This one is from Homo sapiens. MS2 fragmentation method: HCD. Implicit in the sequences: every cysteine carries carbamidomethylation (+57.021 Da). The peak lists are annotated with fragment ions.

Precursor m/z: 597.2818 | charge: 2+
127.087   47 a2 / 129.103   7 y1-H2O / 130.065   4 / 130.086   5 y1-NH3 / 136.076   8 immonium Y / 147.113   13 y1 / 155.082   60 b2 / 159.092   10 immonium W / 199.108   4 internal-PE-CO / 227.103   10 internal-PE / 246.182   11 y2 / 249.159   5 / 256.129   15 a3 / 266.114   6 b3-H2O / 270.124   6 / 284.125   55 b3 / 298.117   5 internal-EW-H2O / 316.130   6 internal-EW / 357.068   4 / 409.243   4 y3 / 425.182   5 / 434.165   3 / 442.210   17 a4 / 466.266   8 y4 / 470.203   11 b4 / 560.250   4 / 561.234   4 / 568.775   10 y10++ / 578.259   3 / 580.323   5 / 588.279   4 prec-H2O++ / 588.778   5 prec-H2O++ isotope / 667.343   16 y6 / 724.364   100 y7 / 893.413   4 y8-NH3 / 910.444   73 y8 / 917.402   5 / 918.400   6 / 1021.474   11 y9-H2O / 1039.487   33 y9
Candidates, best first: {"GPEWGSNGYVK": "99%"}
Mods: none; Mass error: -1.9 ppm; Order not shown by the fragments: S6-N7